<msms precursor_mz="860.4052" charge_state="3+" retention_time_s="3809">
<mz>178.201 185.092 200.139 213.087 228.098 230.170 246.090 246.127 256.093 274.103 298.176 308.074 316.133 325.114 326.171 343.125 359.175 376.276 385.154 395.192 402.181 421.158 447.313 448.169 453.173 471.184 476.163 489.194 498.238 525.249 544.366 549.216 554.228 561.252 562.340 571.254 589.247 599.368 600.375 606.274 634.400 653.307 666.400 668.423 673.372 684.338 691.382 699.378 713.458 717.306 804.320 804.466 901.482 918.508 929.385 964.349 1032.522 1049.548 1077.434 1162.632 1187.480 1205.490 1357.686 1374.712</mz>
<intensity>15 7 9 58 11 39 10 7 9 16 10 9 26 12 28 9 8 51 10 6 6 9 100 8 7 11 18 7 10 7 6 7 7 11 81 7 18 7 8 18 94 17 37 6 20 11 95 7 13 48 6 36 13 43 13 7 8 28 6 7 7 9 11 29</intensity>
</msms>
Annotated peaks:
376.276 → y1
447.313 → y2
562.340 → y3
691.382 → y4
804.466 → y5
918.508 → y6
1049.548 → y7
1162.632 → y8
1374.712 → y10
274.103 → b3
489.194 → b5
804.320 → b8
964.349 → b9
1077.434 → b10
1205.490 → b11
673.372 → y4-H2O
901.482 → y6-NH3
1032.522 → y7-NH3
1357.686 → y10-NH3
256.093 → b3-H2O
343.125 → b4-H2O
471.184 → b5-H2O
1187.480 → b11-H2O
185.092 → internal PD-CO
213.087 → internal PD
246.090 → internal MN
308.074 → internal M(ox)C(cam)
316.133 → internal PAM(ox)
326.171 → internal PDI
359.175 → internal IMN
402.181 → internal C(cam)LQ
421.158 → internal M(ox)C(cam)L
476.163 → internal PAM(ox)C(cam)
549.216 → internal M(ox)C(cam)LQ
571.254 → internal PDIMN
589.247 → internal PAM(ox)C(cam)L
684.338 → internal PDIMNL
717.306 → internal PAM(ox)C(cam)LQ
230.170 → cleaved tag
ID: DGTSQPAM(ox)C(cam)LQPDIMNLEDAK(tmt)
Est. probability: 95%
Alternative assignments: none in contention
Modifications: oxidation on M8, carbamidomethylation on C9 and a TMT 6/10/11-plex tag on K21; Formula: C103[13C]4H176N27[15N]O39S3; Theoretical neutral mass: 2578.1916 Da; Share of listed intensity explained: 72%; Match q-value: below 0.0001; Source protein: Pyrethroid hydrolase Ces2a (Ces2a, Q8QZR3); Protein positions: 87-107; Organism: Mus musculus; Stretches of unproven order: D1-T3, S4-Q5, P6-M8, P12-D13

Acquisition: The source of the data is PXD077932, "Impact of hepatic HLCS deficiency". Sample from Mus musculus. Experimental condition: run type: fraction series; material: liver; genotype: Hlcs floxed; time: 24 h fasted; tmt mix: eGFP-injected control and iCre-injected Hlcs liver knockout; fraction: 24. Proteolytic enzyme: trypsin. Measured on Orbitrap Fusion Lumos (HCD).